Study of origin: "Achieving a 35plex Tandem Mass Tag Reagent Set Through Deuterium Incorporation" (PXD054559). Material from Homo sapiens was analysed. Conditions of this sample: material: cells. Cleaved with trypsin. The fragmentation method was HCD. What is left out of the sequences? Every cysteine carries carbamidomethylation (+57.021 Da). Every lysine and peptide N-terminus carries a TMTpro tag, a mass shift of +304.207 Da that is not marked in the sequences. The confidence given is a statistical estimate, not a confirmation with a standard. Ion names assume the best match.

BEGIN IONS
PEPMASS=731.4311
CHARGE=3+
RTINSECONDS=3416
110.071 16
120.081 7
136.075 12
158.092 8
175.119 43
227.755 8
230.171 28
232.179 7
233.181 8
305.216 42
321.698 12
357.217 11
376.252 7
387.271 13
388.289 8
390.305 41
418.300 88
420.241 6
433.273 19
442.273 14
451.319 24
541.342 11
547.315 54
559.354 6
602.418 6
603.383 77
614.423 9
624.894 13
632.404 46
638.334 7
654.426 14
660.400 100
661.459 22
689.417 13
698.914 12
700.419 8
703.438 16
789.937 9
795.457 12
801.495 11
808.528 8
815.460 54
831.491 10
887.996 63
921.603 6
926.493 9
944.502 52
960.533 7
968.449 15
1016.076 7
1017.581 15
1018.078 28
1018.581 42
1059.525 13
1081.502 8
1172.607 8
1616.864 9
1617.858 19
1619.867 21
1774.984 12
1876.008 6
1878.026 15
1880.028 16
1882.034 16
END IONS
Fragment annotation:
y1 +R 175.12
y5 603.38
y7 +PD 815.46
y8 +E 944.50
y9 +D 1059.53
y11 2+ +SK 789.94
y13 +PV 1774.98
y13 2+ 888.00
b1 +L 418.30
b3 +PV 614.42
b6 2+ +SKD 624.89
b7 2+ +E 689.42
b9 2+ +PD 795.46
y1-NH3 158.09
y8-H2O 926.49
a1 390.31
internal PVSKD 831.49
internal PVSKDE 960.53
intact tag 305.22
Plausible peptides:
#1 LPVSKDEPDTLTLR: secure
Modified residues: only the fixed ones; Formula: C85[13C]14H168N20[15N]4O30; Calculated mass: 2191.2709 Da; Precursor error: +0.2 ppm; Share of listed intensity explained: 43%; Bonds covered: 7 of 13; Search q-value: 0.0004; Protein's organism: Homo sapiens; Precursor neutral mass: 2191.271 Da